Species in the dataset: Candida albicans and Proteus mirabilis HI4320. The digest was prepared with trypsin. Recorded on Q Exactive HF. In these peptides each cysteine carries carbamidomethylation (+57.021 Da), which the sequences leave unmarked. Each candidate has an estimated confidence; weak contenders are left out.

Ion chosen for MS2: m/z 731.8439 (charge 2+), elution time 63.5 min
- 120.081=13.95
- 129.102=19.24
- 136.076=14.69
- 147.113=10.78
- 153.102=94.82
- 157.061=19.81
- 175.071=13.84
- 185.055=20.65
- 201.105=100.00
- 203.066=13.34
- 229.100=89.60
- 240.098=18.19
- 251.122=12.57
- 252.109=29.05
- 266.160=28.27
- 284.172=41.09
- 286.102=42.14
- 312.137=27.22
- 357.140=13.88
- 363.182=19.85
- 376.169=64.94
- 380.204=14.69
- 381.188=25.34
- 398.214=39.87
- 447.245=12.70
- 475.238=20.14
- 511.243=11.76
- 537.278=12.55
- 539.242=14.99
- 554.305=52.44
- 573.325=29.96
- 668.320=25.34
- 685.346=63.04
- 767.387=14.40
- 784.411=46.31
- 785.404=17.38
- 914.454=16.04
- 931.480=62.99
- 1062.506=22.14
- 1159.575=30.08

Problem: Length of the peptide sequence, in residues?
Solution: It contains 13 residues.

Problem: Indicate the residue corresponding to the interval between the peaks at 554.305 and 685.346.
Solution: Peak-to-peak difference 131.041; matches methionine (M), residue mass 131.040.

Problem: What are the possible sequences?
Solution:
#1 DSTPMFVMGVNHK (confident, 99%)

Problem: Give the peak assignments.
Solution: 201.11 internal-PM-CO | 229.10 internal-PM | 376.17 internal-PMF | 685.35 y6 | 931.48 y8 | 554.31 y5 | 784.41 y7 | 286.10 b3-H2O | 284.17 y2 | 398.21 y3 | 1159.58 y10 | 252.11 internal-NH | 266.16 y2-H2O | 381.19 y3-NH3 | 668.32 y6-NH3 | 185.06 b2-H2O | 475.24 internal-PMFV | 129.10 y1-H2O | 914.45 y8-NH3 | 380.20 y3-H2O | 767.39 y7-NH3 | 120.08 imm F | 175.07 a2 | 203.07 b2 | 537.28 y5-NH3 | 147.11 y1

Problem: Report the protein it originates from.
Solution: Glyceraldehyde-3-phosphate dehydrogenase (gapA, B4EXT7, Proteus mirabilis), residues 125 to 137.